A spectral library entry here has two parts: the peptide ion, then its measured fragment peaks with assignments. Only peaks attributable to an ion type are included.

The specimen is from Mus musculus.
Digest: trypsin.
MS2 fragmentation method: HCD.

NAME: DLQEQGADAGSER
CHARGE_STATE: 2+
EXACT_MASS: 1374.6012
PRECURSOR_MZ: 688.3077
175.119 | 178 [y1]
201.123 | 662 [a2]
229.118 | 345 [b2]
240.098 | 101 [QE-H2O internal]
258.108 | 156 [QE internal]
357.177 | 272 [b3]
448.215 | 210 [y4]
486.218 | 168 [b4]
519.252 | 404 [y5]
565.246 | 336 [y11-H2O(2+)]
630.799 | 119 [y12(2+)]
634.279 | 306 [y6]
679.304 | 100 [parent-H2O(2+)]
705.319 | 223 [y7]
762.337 | 999 [y8]
873.371 | 277 [y9-NH3]
890.395 | 592 [y9]
1001.427 | 166 [y10-H2O]
1019.438 | 921 [y10]
1130.471 | 107 [y11-NH3]
1147.500 | 159 [y11]
Confidence: 99%

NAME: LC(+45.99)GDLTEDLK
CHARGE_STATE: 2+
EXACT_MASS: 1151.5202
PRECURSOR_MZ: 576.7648
84.045 | 43 [immonium E-H2O]
84.081 | 65 [immonium K-NH3]
86.097 | 999 [immonium L/I]
102.055 | 22 [immonium E]
129.102 | 102 [y1-H2O]
130.086 | 48 [y1-NH3]
147.113 | 104 [y1]
215.138 | 77 [LT internal]
235.093 | 509 [a2]
260.197 | 116 [y2]
263.088 | 122 [b2]
322.052 | 53 [C(+45.99)GD internal]
346.123 | 43 [TED internal]
375.224 | 82 [y3]
435.137 | 54 [b4]
459.206 | 38 [DLTE internal]
504.265 | 59 [y4]
605.315 | 120 [y5]
631.260 | 43 [b6-H2O]
718.399 | 109 [y6]
833.422 | 50 [y7]
890.446 | 497 [y8]
1039.443 | 304 [y9]
Confidence: 99%

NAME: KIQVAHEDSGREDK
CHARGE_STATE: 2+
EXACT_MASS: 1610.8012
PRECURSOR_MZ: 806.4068
129.102 | 100 [y1-H2O]
200.139 | 55 [QV-CO internal]
228.134 | 77 [QV internal]
299.171 | 76 [QVA internal]
469.314 | 79 [b4]
512.355 | 54 [a5]
540.349 | 119 [b5]
572.259 | 78 [y10(2+)]
676.813 | 116 [y12-H2O(2+)]
677.307 | 232 [y12-NH3(2+)]
685.815 | 403 [y12(2+)]
691.338 | 324 [y6]
733.355 | 792 [b13(2+)]
742.359 | 999 [y13(2+)]
797.404 | 583 [parent-H2O(2+)]
797.895 | 443 [parent-NH3(2+)]
921.474 | 195 [b8]
935.409 | 208 [y8]
1072.466 | 511 [y9]
1143.504 | 540 [y10]
1242.573 | 254 [y11]
Confidence: 99%

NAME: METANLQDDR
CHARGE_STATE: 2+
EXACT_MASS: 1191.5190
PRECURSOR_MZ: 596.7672
175.119 | 270 [y1]
233.095 | 413 [a2]
261.090 | 401 [b2]
290.146 | 242 [y2]
405.172 | 185 [y3]
533.230 | 306 [y4]
646.315 | 226 [y5]
760.359 | 533 [y6]
831.395 | 415 [y7]
932.438 | 999 [y8]
1061.486 | 265 [y9]
Confidence: 99%

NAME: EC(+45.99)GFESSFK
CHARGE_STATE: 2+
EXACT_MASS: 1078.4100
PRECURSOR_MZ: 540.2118
84.045 | 278 [immonium E-H2O]
84.081 | 190 [immonium K-NH3]
102.055 | 156 [a1]
120.081 | 999 [immonium F]
129.102 | 287 [y1-H2O]
130.086 | 134 [y1-NH3]
147.113 | 285 [y1]
177.102 | 300 [GF-CO internal]
205.097 | 163 [GF internal]
251.052 | 161 [a2]
261.036 | 104 [b2-H2O]
294.180 | 141 [y2]
381.212 | 121 [y3]
468.245 | 335 [y4]
579.278 | 139 [y5-H2O]
597.288 | 489 [y5]
744.356 | 72 [y6]
801.378 | 271 [y7]
Confidence: 99%